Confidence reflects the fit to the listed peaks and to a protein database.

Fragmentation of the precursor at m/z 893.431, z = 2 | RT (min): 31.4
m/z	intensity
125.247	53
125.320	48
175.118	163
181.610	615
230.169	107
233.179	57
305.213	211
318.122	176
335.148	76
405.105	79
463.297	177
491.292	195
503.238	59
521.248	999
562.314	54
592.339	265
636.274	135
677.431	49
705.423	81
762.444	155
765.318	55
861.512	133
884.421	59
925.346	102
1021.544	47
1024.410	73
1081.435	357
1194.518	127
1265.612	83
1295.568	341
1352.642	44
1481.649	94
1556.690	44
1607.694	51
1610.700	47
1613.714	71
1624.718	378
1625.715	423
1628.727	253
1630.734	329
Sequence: (+304.21)-WTIGVC(+57.02)EDSVC(+57.02)R
Chance of being right: 99%
Share of listed intensity explained: 62%
Backbone bonds with an ion: 11 of 11
Protein's organism: Homo sapiens
Neutral mass: 1784.847 Da
Order not shown by the fragments: none
Marked peaks: y4 521.248 | y9 1081.435 | y11 1295.568 | b2 592.339 | tag ion 305.213 | b1 491.292 | a1 463.297 | y2-NH3 318.122 | y1 175.118 | b4 762.444 | y5 636.274 | b5 861.512 | y10 1194.518 | y7 925.346 | b8 1265.612 | b3 705.423 | internal C(+57.02)ED 405.105 | y2 335.148 | y8 1024.410 | parent-H2O^2 884.421 | y4-H2O 503.238 | y6 765.318 | a3 677.431 | b6 1021.544 | b9 1352.642

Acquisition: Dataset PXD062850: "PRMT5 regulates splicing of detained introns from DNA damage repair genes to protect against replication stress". The biological material was derived from Homo sapiens. The sample: material: Merkel cell carcinoma cells. Digestion of the proteins employed trypsin. Instrument: Orbitrap Eclipse, HCD.